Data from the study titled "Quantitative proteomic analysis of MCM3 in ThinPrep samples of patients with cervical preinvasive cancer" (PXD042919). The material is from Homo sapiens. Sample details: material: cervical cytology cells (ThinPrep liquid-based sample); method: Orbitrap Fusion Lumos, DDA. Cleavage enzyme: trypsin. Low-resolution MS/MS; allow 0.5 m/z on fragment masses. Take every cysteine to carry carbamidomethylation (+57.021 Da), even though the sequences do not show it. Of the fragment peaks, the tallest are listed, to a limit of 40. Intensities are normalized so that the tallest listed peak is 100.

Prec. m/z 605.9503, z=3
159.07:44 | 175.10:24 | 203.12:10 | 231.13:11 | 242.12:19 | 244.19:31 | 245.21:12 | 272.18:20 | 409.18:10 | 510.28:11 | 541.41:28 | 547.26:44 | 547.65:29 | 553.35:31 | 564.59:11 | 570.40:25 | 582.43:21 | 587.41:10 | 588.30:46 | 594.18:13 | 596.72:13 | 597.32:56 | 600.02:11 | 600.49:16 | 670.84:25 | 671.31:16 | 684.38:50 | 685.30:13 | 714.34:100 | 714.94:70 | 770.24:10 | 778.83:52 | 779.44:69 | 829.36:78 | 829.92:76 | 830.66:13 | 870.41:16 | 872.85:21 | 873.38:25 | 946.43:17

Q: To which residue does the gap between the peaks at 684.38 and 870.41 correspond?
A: Taking the difference yields 186.03, in agreement with tryptophan (W), residue mass 186.08.

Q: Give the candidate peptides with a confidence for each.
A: ASTESGRQEWSSTHPR (0.99)

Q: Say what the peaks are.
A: 714.34 (y12^2), 829.36 (y14^2), 597.32 (y5), 778.83 (y13^2), 684.38 (y6), 553.35 (y14^3), 670.84 (y11^2), 873.38 (y15^2), 175.10 (y1), 582.43 (y15^3), 272.18 (y2), 242.12 (b3-H2O), 946.43 (b9), 870.41 (y7), 685.30 (y6 isotope), 564.59 (y9^2), 600.02 (prec-H2O^3), 510.28 (y4), 409.18 (y3 or b8^2)